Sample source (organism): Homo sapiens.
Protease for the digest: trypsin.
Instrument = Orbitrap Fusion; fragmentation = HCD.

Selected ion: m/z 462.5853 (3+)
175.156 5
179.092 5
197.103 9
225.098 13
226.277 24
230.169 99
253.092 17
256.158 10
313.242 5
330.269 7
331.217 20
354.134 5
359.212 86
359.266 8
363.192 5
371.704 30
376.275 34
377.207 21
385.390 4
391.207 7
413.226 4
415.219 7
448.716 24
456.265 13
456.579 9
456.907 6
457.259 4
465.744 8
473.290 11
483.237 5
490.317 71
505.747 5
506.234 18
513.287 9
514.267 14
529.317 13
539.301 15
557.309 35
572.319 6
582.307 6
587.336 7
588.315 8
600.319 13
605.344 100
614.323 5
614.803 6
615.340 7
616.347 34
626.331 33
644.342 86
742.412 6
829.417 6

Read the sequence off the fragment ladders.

Given a precursor m/z of 462.5853 and a charge of 3+, the neutral mass equals 1384.734 Da.

y-ion series, C-terminus onward, starting at 19.018 (water plus a proton):
y1 376.275: +357.257 = K(+229.16)
y2 490.317: +114.042 = N
y3 605.344: +115.027 = D
y4 742.412: +137.068 = H
Delta (MH+ - last y): 643.33 = a gap (residues unknown)

b-ion ladder, read starting at the N-terminus, from a single proton (1.007):
b1 359.212: +358.205 = E with the terminal +229.16
b2 456.265: +97.053 = P
b3 557.309: +101.044 = T
b4 644.342: +87.033 = S

With a calculated mass of 1384.735 Da, (+229.16)-EPTSHDNK(+229.16) is the matched peptide.

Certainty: 0.99
Assignments:
  376.275 y(1)
  490.317 y(2)
  605.344 y(3)
  742.412 y(4)
  371.704 y(4)²⁺
  415.219 y(5)²⁺
  465.744 y(6)²⁺
  514.267 y(7)²⁺
  359.212 b(1)
  456.265 b(2)
  557.309 b(3)
  644.342 b(4)
  391.207 b(5)²⁺
  448.716 b(6)²⁺
  473.290 y(2)-NH3
  587.336 y(3)-H2O
  588.315 y(3)-NH3
  363.192 y(4)-NH3²⁺
  539.301 b(3)-H2O
  626.331 b(4)-H2O
  331.217 a(1)
  529.317 a(3)
  616.347 a(4)
  456.579 precursor-H2O³⁺
  456.907 precursor-NH3³⁺
  197.103 int SH-CO
  225.098 int SH
  253.092 int HD
  230.169 tag ion